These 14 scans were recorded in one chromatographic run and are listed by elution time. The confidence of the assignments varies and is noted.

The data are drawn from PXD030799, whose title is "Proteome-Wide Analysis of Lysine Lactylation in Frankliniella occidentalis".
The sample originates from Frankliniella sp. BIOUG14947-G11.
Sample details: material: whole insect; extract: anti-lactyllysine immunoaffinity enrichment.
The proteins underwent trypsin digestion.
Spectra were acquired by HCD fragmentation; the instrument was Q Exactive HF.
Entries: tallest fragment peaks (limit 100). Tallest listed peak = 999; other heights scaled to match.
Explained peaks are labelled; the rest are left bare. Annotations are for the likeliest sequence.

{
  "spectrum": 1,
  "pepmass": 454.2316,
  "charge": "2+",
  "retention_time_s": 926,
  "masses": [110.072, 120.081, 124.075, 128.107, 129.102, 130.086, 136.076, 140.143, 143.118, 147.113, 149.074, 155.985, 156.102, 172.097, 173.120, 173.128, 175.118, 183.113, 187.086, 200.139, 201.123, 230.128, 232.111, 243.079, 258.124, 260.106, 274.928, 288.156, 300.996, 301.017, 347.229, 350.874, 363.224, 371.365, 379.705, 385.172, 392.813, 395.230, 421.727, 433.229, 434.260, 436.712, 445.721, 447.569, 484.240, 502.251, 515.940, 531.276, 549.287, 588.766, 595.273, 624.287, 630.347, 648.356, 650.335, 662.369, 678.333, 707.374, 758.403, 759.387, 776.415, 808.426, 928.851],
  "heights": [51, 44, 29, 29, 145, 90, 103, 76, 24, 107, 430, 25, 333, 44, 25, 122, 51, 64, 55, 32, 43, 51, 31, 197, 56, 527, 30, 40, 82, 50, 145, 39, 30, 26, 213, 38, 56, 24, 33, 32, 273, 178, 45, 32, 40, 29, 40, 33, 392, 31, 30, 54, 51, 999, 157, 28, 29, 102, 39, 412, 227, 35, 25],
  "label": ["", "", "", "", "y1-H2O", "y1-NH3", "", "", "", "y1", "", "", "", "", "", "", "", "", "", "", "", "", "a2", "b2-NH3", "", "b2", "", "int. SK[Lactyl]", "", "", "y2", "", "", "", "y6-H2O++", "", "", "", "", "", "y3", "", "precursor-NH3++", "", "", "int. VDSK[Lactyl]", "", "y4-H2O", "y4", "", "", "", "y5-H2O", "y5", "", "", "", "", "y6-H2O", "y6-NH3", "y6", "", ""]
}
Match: MQVDSK[Lactyl]K 90%
Modifications: lactylation on K6; Intensity explained: 58%

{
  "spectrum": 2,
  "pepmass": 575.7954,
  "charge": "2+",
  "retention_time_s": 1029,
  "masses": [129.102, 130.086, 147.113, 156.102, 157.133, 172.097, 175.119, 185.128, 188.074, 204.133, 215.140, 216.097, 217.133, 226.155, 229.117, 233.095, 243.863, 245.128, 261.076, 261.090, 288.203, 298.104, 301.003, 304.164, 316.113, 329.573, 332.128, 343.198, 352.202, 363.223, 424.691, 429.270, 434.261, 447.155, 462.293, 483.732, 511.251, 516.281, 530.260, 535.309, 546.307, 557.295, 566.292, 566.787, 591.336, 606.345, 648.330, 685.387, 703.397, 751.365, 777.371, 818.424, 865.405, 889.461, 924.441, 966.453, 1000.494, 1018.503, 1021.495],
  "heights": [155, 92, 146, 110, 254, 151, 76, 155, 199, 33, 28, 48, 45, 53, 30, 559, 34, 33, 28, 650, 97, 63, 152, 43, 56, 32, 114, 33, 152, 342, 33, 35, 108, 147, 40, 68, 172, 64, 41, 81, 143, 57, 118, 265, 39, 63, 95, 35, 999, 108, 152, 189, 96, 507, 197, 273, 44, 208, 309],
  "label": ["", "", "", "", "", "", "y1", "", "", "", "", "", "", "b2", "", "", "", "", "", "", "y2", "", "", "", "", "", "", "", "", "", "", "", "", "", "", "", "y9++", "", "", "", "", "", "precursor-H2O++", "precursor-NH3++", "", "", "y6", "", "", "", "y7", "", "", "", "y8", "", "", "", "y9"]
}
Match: KPFEGSSELR picked at isotope +1 90%
Modifications: none; Intensity explained: 18%

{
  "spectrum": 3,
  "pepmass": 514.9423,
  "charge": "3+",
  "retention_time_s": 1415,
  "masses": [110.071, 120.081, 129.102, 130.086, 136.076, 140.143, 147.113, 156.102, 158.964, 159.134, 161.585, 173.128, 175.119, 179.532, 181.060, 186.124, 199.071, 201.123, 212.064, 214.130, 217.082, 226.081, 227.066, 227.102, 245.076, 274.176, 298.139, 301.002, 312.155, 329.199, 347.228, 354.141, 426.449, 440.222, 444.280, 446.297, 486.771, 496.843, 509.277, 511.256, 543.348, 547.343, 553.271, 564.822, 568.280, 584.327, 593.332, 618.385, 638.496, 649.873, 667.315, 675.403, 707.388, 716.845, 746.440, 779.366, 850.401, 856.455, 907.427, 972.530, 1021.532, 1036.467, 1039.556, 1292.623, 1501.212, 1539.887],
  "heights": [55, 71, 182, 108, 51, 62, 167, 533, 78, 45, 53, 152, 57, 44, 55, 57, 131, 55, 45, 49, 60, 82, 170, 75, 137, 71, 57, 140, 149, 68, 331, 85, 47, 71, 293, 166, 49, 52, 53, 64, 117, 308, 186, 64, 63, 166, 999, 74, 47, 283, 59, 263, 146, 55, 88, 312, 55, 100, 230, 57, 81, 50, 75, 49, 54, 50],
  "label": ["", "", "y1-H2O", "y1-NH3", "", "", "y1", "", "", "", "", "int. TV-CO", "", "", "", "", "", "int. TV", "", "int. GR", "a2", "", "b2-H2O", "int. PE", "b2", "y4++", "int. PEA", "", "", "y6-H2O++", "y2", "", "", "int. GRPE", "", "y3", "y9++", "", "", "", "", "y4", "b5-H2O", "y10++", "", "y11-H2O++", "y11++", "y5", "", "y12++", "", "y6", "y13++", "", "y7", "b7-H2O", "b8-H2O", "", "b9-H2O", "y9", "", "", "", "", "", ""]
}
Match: EDIGRPEAGATVK[Lactyl]K 90%
Modifications: lactylation on K13; Intensity explained: 63%

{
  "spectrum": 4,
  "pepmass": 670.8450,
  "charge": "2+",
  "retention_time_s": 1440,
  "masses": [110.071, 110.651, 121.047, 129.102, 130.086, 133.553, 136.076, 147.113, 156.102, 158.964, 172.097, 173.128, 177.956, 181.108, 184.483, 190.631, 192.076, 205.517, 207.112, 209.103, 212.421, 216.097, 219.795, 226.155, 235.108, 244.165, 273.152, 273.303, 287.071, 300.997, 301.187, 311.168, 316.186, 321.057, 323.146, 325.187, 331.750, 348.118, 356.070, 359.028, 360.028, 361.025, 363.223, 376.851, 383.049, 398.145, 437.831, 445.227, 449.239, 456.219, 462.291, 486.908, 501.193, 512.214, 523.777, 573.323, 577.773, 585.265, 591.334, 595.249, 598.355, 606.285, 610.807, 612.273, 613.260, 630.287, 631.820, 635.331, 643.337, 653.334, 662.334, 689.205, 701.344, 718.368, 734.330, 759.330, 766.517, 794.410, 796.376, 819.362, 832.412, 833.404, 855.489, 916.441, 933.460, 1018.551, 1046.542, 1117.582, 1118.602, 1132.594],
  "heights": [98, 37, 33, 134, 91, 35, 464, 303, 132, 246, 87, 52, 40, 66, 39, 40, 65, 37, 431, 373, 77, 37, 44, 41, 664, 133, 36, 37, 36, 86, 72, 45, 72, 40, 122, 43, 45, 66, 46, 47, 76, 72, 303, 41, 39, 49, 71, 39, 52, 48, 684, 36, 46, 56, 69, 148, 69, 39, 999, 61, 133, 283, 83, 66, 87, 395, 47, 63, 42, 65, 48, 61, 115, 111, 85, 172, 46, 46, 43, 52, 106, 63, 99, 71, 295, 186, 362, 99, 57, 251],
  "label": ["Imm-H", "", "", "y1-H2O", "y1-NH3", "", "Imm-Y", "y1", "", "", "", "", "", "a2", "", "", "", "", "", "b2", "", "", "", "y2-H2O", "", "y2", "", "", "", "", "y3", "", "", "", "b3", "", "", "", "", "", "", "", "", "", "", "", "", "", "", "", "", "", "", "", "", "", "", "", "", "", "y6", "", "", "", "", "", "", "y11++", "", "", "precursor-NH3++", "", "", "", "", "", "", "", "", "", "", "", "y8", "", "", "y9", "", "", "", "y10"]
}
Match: AHNYGK[Lactyl]PSIGPK 90%
Modifications: lactylation on K6; Intensity explained: 24%

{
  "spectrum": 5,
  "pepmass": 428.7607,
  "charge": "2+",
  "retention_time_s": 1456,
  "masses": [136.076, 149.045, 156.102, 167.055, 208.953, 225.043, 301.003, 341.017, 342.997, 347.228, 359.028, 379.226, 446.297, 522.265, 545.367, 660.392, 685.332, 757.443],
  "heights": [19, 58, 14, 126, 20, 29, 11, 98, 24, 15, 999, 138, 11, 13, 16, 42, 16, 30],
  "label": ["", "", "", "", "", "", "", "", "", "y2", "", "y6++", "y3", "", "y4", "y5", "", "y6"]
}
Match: VPDVVK[Lactyl]K 35%; else VPDVVKK[Lactyl] 5%; else none of these 60%
The site of the modification is ambiguous.

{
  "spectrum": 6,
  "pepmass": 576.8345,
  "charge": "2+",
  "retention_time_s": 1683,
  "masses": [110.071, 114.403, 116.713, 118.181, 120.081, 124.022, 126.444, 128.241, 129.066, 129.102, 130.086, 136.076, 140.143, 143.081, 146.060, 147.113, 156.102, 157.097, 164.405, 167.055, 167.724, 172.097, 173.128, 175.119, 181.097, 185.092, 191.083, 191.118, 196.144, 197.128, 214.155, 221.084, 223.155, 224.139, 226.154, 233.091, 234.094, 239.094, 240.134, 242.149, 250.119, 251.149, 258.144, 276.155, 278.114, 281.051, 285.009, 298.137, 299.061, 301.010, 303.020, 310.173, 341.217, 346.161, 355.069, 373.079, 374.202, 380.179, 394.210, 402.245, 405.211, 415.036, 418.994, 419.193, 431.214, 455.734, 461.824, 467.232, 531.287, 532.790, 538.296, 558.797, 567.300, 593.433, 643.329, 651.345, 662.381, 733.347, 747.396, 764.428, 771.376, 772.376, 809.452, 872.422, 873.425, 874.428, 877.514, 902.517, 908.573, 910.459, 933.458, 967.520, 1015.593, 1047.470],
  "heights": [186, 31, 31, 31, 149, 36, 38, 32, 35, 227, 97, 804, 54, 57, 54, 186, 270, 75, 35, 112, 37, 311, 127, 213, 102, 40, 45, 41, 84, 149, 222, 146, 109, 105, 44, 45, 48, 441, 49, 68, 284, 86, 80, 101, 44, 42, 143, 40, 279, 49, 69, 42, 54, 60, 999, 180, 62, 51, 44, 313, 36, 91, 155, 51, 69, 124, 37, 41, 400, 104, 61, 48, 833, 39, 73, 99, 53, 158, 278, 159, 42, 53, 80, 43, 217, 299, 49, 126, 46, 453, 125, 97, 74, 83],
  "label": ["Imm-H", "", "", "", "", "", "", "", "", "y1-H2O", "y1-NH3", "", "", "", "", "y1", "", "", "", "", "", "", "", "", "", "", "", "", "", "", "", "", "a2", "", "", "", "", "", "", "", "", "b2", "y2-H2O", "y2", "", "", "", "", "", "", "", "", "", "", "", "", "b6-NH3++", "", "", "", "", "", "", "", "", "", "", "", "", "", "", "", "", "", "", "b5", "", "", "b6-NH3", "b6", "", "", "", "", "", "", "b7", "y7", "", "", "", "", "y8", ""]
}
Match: HLK[Lactyl]EALIEK 40%; else none of these 60%

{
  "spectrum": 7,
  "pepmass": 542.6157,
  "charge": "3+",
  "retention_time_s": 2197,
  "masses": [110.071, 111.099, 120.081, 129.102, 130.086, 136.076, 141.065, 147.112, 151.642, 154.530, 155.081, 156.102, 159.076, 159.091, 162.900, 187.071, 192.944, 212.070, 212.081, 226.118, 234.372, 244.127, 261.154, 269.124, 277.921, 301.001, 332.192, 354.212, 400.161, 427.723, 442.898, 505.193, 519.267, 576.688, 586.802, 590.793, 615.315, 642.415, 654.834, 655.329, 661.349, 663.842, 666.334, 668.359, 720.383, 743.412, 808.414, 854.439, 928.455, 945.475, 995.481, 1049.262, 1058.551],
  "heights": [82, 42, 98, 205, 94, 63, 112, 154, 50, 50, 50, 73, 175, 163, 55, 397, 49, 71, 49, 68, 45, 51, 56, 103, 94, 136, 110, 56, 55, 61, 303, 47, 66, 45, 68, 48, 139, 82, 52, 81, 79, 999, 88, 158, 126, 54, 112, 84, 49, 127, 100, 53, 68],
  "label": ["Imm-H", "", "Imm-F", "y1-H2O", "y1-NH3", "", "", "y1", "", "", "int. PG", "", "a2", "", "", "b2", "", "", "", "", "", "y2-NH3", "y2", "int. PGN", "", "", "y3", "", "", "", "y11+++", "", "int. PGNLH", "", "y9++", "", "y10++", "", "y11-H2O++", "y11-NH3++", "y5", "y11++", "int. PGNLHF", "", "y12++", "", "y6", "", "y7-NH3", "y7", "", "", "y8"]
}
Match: GEIPGNLHFK[Lactyl]EANK 90%
Modifications: lactylation on K10; Intensity explained: 67%

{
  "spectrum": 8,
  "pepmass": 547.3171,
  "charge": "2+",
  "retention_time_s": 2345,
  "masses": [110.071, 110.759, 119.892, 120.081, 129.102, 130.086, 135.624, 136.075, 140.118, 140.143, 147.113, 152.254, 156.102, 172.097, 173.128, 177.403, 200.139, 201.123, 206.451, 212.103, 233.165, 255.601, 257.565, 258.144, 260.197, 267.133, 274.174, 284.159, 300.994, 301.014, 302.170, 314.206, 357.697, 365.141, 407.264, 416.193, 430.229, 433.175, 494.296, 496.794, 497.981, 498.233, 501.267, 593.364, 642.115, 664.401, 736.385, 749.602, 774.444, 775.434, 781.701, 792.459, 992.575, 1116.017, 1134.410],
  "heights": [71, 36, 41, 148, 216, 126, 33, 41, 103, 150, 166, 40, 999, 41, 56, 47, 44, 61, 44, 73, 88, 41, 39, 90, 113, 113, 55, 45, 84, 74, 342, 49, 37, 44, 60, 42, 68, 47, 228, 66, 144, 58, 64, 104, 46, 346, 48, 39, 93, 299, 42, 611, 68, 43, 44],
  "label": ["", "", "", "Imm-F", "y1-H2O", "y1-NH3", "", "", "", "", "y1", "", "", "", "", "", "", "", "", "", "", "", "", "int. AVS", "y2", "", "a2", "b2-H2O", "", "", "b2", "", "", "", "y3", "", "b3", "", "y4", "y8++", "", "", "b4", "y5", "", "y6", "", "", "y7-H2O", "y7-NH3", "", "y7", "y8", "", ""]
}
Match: TK[Lactyl]QAVSFLK 90%
Modifications: lactylation on K2; Intensity explained: 52%

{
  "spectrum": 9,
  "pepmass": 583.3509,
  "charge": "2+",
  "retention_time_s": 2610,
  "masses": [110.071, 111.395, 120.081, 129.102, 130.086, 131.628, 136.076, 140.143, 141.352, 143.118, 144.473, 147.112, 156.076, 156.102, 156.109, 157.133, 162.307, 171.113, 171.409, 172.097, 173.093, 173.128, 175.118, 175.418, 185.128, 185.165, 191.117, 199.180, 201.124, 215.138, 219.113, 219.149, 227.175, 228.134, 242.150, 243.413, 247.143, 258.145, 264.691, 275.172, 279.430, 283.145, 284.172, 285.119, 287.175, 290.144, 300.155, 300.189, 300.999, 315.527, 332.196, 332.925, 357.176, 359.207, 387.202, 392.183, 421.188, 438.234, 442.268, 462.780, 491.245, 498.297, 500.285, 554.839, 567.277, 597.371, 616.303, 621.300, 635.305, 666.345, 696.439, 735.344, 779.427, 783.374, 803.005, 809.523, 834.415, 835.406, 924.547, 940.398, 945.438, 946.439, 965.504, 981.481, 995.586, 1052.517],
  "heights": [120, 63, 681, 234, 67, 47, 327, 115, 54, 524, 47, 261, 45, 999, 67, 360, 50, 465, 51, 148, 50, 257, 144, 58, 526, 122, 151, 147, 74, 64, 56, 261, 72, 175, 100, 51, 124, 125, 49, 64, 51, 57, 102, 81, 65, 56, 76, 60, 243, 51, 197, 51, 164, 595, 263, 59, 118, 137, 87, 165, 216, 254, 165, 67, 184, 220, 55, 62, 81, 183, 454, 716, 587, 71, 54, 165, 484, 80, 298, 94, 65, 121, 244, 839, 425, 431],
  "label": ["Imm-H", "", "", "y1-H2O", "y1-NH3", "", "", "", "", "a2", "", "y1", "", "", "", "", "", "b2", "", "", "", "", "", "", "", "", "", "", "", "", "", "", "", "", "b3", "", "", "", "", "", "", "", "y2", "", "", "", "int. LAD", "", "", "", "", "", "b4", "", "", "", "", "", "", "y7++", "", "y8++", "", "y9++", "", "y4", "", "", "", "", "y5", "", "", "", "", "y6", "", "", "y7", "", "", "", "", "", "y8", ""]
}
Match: GLADIVK[Lactyl]LHK 90%
Modifications: lactylation on K7; Intensity explained: 25%

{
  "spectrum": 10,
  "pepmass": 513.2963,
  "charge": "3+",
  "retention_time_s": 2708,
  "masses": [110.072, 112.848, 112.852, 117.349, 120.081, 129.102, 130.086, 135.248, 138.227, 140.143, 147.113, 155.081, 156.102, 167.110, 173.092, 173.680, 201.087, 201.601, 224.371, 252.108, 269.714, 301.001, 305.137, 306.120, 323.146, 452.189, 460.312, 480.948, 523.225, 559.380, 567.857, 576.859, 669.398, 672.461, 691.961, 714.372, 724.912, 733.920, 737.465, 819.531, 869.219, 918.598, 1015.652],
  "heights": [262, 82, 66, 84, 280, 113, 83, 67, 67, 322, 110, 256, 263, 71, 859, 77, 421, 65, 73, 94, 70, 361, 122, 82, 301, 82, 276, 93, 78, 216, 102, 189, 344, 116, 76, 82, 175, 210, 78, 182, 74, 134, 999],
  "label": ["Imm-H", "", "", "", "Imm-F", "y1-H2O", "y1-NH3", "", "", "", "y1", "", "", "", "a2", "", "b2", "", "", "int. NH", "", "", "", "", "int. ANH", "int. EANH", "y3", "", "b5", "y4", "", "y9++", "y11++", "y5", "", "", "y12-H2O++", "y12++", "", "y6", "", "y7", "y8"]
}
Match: AEANHPVFLVK[Lactyl]LK 85%; else none of these 15%
Modifications: lactylation on K11; Intensity explained: 68%

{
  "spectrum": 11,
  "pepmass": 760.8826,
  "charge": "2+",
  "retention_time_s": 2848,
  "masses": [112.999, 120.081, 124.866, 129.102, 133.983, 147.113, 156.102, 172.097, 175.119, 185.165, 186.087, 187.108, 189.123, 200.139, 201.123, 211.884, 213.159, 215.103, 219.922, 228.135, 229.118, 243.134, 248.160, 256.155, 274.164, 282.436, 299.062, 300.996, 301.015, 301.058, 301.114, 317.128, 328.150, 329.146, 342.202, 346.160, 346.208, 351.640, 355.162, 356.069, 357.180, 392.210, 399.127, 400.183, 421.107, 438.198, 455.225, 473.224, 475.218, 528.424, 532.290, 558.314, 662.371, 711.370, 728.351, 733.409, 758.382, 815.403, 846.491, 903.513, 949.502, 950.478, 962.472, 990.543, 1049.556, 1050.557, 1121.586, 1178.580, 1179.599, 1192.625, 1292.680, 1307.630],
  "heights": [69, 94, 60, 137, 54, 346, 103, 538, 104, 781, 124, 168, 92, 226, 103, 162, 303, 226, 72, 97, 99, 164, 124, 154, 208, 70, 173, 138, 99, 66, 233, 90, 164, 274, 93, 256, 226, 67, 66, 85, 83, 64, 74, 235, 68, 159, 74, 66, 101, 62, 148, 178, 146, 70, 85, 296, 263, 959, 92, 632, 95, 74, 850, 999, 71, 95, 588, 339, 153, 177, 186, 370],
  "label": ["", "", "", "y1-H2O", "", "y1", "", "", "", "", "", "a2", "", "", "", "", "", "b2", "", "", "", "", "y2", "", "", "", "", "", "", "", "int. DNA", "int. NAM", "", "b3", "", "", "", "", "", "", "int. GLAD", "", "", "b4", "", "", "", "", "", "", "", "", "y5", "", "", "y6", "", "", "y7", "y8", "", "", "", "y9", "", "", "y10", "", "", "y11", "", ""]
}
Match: VDNAMSGLADK[Lactyl]VTK 90%
Modifications: lactylation on K11; Intensity explained: 33%

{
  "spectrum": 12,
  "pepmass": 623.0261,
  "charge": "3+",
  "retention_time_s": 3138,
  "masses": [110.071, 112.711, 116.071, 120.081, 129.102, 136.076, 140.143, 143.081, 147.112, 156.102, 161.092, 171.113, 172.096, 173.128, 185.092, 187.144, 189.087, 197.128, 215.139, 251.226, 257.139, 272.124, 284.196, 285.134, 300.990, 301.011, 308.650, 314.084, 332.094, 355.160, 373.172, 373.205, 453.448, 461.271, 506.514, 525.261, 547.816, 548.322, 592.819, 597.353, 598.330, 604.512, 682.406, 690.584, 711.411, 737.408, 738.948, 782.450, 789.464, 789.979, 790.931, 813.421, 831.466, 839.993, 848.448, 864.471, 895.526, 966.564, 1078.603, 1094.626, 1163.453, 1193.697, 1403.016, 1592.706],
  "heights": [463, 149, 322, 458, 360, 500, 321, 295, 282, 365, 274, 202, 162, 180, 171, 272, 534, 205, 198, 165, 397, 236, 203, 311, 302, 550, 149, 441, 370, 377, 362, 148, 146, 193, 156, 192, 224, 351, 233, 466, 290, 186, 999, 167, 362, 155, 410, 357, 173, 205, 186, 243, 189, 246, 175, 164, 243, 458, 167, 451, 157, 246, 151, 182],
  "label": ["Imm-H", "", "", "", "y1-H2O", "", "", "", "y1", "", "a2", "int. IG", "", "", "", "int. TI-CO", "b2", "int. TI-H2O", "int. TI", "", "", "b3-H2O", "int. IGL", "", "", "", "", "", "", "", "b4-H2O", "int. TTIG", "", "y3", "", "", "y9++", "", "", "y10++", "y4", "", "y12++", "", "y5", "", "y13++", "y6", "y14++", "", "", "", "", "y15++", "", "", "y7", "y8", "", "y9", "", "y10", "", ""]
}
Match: STTTIGLVQALAIHK[Lactyl]NK 90%
Modifications: lactylation on K15; Intensity explained: 49%

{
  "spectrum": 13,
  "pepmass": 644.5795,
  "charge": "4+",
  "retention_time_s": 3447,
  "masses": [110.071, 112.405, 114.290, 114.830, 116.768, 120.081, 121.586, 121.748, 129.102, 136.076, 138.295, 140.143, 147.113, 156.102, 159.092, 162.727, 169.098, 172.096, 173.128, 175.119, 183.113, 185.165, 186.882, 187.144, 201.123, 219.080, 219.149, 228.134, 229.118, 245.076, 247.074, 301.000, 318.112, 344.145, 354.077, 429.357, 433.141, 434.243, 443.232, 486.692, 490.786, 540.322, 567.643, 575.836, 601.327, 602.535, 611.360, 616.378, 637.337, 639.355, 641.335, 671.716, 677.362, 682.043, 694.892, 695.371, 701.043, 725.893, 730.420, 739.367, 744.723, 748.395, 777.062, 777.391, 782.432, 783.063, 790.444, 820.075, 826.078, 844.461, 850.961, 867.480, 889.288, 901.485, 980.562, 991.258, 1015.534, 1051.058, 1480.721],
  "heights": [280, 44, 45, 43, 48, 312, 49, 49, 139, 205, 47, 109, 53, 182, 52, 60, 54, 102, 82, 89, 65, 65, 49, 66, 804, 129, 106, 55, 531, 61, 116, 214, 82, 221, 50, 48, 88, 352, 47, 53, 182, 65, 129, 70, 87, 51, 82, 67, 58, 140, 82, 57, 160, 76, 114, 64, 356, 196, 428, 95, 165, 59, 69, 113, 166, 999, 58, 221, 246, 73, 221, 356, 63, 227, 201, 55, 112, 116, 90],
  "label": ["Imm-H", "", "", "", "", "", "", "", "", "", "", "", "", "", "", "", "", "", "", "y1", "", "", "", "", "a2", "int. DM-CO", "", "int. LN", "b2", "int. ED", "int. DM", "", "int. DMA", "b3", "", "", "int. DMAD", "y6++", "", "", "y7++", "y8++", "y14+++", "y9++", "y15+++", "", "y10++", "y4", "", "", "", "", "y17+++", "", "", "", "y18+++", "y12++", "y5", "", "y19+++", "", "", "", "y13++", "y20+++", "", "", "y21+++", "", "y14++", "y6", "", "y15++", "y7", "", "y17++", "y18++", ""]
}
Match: VEDMADLTHLNDAAVLHNLK[Lactyl]QR 80%; else none of these 20%

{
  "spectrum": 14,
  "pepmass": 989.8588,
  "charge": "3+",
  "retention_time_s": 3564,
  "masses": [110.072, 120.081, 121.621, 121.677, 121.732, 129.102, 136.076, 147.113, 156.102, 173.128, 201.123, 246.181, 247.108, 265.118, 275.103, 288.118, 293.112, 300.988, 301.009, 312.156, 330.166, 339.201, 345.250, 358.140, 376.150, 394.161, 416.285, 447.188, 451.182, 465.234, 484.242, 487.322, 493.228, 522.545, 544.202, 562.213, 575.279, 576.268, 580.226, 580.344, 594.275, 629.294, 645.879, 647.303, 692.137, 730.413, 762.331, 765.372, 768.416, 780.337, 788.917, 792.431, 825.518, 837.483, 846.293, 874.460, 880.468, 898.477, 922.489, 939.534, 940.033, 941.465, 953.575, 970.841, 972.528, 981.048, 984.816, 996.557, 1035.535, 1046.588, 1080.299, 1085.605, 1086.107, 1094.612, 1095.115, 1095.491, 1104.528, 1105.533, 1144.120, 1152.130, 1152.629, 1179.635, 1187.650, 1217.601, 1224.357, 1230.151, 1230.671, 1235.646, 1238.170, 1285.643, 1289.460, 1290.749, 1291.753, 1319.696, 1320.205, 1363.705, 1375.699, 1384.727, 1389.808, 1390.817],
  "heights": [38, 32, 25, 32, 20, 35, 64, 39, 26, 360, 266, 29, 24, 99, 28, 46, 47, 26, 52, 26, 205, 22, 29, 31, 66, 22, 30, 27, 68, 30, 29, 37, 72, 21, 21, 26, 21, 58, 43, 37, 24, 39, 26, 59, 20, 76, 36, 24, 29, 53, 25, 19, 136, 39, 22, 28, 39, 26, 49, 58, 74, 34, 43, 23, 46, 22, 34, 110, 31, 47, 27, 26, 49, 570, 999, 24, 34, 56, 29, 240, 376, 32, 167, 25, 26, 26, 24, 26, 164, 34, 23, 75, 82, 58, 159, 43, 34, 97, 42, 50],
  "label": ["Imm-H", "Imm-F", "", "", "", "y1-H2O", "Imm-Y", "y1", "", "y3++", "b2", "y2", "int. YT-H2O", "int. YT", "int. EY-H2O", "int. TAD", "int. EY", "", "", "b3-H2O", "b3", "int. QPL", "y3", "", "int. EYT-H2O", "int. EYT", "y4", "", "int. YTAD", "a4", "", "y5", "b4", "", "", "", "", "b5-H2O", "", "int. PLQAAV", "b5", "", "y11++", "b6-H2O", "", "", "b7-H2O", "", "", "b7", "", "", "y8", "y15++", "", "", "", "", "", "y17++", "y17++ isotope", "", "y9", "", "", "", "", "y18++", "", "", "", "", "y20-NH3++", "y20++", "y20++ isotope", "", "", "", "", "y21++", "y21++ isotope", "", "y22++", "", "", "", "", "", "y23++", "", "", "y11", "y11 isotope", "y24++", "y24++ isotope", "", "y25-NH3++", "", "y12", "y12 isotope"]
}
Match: TVEYTADPVNGFNAVVHK[Lactyl]QPLQAAVVK 85%; else none of these 15%
Modifications: lactylation on K18; Intensity explained: 78%